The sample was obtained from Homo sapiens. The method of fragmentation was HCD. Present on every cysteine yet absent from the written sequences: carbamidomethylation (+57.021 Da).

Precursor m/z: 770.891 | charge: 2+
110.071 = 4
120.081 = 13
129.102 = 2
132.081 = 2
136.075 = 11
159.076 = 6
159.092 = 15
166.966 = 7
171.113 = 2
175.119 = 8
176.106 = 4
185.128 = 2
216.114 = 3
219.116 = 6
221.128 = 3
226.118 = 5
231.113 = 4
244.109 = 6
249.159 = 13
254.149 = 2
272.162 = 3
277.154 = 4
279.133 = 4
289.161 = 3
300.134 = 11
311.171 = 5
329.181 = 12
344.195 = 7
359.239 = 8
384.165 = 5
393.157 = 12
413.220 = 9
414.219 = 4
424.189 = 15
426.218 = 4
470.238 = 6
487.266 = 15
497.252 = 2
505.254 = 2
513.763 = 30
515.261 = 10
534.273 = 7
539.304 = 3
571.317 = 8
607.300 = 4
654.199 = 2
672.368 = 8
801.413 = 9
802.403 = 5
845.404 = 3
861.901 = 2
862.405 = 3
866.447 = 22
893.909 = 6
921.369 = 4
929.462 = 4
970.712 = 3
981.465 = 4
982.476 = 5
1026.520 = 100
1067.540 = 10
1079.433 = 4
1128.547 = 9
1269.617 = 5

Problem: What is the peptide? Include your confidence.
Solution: {"SALGWPQETPDLAR": 0.99}

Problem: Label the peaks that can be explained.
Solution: y9 at 1026.520, y9^2 at 513.763, imm. W at 159.092, a5 at 487.266, b4 at 329.181, b5 at 515.261, y7 at 801.413, y6 at 672.368, y3 at 359.239, y1 at 175.119, y5 at 571.317, int. GW at 244.109, b2 at 159.076, y11 at 1269.617, int. PQ at 226.118, b4-18 at 311.171, y8 at 929.462, b3 at 272.162, int. GW-28 at 216.114, b3-18 at 254.149, int. AL at 185.128, b5-18 at 497.252, y9-17^2 at 505.254, int. LG at 171.113

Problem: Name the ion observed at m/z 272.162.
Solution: mz=272.162; ion=b3; description=the first 3 residues (SAL), charge 1+

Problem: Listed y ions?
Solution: y1, y3, y5, y6, y7, y8, y9 and y11.

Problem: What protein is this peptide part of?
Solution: Valine--tRNA ligase, mitochondrial (VARS2, Q5ST30), residues 595 to 608.